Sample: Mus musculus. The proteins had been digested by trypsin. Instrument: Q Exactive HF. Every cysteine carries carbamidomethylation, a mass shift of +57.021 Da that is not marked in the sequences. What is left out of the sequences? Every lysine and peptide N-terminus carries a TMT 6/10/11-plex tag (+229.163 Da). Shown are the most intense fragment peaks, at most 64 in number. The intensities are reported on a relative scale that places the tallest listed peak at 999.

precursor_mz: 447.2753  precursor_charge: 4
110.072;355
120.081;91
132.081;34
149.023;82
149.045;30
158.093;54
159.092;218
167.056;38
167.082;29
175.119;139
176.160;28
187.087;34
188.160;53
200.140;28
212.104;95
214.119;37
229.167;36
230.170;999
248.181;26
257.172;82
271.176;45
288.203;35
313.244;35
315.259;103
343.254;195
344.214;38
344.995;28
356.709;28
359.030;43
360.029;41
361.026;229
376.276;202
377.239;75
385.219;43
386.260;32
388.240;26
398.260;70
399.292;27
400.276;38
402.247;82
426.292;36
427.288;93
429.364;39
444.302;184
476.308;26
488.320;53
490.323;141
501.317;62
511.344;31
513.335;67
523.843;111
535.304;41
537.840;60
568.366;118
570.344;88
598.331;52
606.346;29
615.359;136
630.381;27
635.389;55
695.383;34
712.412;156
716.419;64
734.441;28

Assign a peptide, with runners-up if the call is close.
{"ITWSKPNVNLR": "99%"}

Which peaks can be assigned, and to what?
158.093 is y1-NH3; 159.092 is W immonium; 175.119 is y1; 230.170 is intact tag; 271.176 is y2-NH3; 288.203 is y2; 315.259 is a1; 343.254 is b1; 356.709 is y6^2; 385.219 is y3-NH3; 402.247 is y3; 426.292 is b2-H2O; 444.302 is b2; 501.317 is y4; 537.840 is b5^2; 570.344 is y8-NH3^2; 598.331 is y5-NH3; 615.359 is y5; 630.381 is b3; 695.383 is y6-NH3; 712.412 is y6

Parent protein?
Titin (Ttn, A2ASS6), residues 21514 to 21524.

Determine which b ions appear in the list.
b1, b2, b3 and b5.

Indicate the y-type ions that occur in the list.
y1, y2, y3, y4, y5 and y6.

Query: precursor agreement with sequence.
The calculated m/z equals 447.2739; accordingly, the error equals +3.0 ppm.